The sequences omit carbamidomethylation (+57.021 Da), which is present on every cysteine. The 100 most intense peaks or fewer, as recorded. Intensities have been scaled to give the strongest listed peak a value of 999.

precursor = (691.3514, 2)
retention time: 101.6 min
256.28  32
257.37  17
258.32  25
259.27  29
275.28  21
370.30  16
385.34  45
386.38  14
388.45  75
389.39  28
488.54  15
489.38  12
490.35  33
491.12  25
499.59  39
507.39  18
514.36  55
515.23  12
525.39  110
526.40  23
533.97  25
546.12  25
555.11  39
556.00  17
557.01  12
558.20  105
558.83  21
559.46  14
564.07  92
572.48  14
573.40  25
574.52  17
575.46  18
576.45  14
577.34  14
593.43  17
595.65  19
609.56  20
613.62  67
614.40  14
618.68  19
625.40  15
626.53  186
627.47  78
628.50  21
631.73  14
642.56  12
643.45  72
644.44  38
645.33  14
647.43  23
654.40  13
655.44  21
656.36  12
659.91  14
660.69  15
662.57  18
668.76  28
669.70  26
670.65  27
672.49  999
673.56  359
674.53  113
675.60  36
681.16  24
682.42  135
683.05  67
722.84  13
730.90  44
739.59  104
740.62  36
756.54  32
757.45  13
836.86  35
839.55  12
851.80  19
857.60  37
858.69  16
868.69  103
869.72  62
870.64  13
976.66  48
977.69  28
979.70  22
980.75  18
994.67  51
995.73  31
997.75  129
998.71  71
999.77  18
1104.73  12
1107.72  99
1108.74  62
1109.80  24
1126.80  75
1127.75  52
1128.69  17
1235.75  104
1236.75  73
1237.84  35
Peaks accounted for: y2 275.28; y3 388.45; y4 525.39; y5 626.53; y6 739.59; y7 868.69; y8 997.75; y9 1126.80; y9 2+ 564.07; y10 2+ 613.62; b2 256.28; b3 385.34; b4 514.36; b5 643.45; b6 756.54; b7 857.60; b8 994.67; b9 1107.72; b10 1235.75; y2-NH3 258.32; y8-H2O 979.70; b8-H2O 976.66; parent-H2O 2+ 682.42; b3 isotope 386.38; y3 isotope 389.39; b4 isotope 515.23; y4 isotope 526.40; y5 isotope 627.47; b5 isotope 644.44; y6 isotope 740.62; b6 isotope 757.45; b7 isotope 858.69; y7 isotope 869.72; b8 isotope 995.73; y8 isotope 998.71; y9 isotope 1127.75; b10 isotope 1236.75
Suggested sequence: (fo)-QVEEELTHLQK
Conf.: fairly confident, 90%
Molecular formula: C59H96N16O22
Calculated mass: 1380.6885 Da
Explained intensity: 44%
Cleavages seen: 10 of 10
Protein match: Isoform 2 of Tropomyosin alpha-4 chain (TPM4, P67936-2)
Precursor neutral mass: 1380.688 Da

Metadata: Derived from Homo sapiens. Experimental condition: material: carotid atherosclerotic plaque tissue; clinical group: carotid atherosclerosis; method: SDS-PAGE in-gel tryptic digest, label-free LC-MS/MS; fraction: gel band 14. Cleaved with trypsin. The peptide ions were fragmented by CID. Expect fragment mass errors of up to 0.5 m/z.